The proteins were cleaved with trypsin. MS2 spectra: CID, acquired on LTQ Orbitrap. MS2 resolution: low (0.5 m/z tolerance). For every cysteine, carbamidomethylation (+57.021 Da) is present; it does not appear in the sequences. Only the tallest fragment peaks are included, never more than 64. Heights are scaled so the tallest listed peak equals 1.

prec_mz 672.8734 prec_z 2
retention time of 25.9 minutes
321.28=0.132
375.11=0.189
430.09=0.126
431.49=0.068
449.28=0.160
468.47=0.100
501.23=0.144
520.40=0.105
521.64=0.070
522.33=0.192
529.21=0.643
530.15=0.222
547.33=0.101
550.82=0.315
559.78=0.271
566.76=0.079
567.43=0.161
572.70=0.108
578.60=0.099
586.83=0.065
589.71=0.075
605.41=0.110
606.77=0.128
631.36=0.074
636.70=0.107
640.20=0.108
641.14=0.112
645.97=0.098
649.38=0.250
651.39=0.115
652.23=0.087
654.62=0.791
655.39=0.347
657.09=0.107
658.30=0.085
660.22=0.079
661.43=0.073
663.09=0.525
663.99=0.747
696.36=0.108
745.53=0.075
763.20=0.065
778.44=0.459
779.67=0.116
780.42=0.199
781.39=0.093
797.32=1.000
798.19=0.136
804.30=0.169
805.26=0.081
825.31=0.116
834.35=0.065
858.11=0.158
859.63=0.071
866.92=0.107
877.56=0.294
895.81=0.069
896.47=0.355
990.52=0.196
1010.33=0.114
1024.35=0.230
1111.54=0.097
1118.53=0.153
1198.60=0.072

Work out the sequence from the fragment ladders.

The 2+ precursor ion, m/z 672.8734, has neutral mass 1343.732 Da.

The y ions, taken from the C-terminus, build up from water plus a proton (19.018):
y 321.28: +302.26 = residues left unassigned
y 449.28: +128.00 = K/Q
y 520.40: +71.12 = A
y 649.38: +128.98 = E
y 778.44: +129.06 = E
y 877.56: +99.12 = V
y 990.52: +112.96 = L/I
y 1118.53: +128.01 = K/Q
Beyond the last y ion, up to the whole peptide (MH+): 226.21 = tentatively E + P, or L/I + L/I, order unknown

b ladder, starting at 1.007 for a proton, read from the N-terminus:
b 468.47: +467.46 = residues left unassigned
b 567.43: +98.96 = V
b 696.36: +128.93 = E
b 896.47: +200.11 = tentatively A + E, or L/I + S, or T + V, order unknown
b 1111.54: +215.07 = tentatively K/Q + S, or N + T, order unknown
b 1198.60: +87.06 = S
Delta mass, final b ion to full peptide (MH+ minus water): 128.13 = K/Q

Given the precursor mass, the b ion at 1111.54 and the y ion at 321.28 break bonds that are 87.07 apart: S

These singly charged ions give only part of the sequence: {226.21}(K/Q)LVEEA(K/Q)SS(K/Q). Any L could be I.

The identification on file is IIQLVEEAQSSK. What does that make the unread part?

226.21 = II (calculated 226.168)
Calculated mass 1343.730 Da; observed 1343.732 Da.

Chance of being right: 99%
Matched peaks: y3+ = 321.28, y4+ = 449.28, y5+ = 520.40, y6+ = 649.38, y7+ = 778.44, y8+ = 877.56, y9+ = 990.52, y10+ = 1118.53, y10++ = 559.78, b4+ = 468.47, b5+ = 567.43, b6+ = 696.36, b8+ = 896.47, b10+ = 1111.54, b11+ = 1198.60, y6-H2O+ = 631.36, y10-H2O++ = 550.82, parent-H2O++ = 663.99